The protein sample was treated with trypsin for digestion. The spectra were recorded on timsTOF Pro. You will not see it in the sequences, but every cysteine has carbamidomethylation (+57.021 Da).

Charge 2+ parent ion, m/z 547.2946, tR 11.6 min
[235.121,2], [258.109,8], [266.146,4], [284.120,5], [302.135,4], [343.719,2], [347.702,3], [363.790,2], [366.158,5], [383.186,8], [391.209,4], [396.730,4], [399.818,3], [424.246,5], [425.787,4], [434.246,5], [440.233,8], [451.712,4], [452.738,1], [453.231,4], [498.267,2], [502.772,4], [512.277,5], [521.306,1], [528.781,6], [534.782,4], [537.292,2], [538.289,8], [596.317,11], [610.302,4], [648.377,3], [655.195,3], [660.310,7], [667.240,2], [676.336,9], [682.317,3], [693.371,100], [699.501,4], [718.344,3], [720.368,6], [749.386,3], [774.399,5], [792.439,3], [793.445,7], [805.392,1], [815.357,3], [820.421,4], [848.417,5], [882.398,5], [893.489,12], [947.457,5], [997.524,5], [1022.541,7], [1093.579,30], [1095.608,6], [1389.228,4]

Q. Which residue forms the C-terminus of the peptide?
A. It is arginine (R).

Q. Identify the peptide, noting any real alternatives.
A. AETVPGVHGAR (confidence 99%)

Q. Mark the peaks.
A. 284.120 is b3-H2O, 302.135 is b3, 383.186 is b4-H2O, 391.209 is internal PGVH, 396.730 is y8(2+), 440.233 is y4, 502.772 is y10-H2O(2+), 538.289 is parent-H2O(2+), 596.317 is y6, 676.336 is y7-NH3, 693.371 is y7, 792.439 is y8, 820.421 is a9, 848.417 is b9, 893.489 is y9, 1022.541 is y10

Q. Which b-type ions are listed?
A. b3 and b9.

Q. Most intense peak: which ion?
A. m/z 693.371 is identified as y7, representing the last 7 residues (PGVHGAR), charge 1+.

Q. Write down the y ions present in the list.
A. y4, y6, y7, y8, y9 and y10.

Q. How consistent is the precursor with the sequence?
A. The mass error is +6.4 ppm, as the calculated m/z is 547.2911.